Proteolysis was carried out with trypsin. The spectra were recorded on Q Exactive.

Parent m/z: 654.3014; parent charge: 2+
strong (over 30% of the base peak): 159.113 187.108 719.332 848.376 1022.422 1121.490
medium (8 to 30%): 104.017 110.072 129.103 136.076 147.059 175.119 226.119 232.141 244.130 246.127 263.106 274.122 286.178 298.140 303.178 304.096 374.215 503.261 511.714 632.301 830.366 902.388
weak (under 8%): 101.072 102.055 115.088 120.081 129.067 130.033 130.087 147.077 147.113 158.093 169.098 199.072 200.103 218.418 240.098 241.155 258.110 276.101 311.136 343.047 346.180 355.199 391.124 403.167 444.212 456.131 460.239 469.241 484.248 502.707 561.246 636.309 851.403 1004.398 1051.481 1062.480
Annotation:
y1 +R 175.119
y2 +G 232.141
y3 +A 303.178
y4 +A 374.215
y5 +E 503.261
y6 +E 632.301
y7 +S 719.332
y8 +E 848.376
y9 +C[+71.0371] 1022.422
y9++ 511.714
y10 +V 1121.490
y10++ 561.246
b2 +SV 187.108
b3 +V 286.178
y1-NH3 158.093
y8-H2O 830.366
y9-H2O++ 502.707
b2-H2O 169.098
a2 159.113
internal-AG-CO 101.072
internal-AG 129.067
internal-AAG 200.103
internal-VC[+71.0371]-CO 246.127
internal-VC[+71.0371] 274.122
internal-C[+71.0371]E-CO 276.101
internal-C[+71.0371]E 304.096
internal-VC[+71.0371]E 403.167
imm E 102.055
Hits:
  SVVC[+71.0371]ESEEAAGR, probability 99%
Modified residues: propionamide on C4
Elemental formula: C51H86N16O22S
Mass error: +4.5 ppm
Explained intensity: 72%
Bonds covered: 10 of 11
Measured neutral mass: 1306.588 Da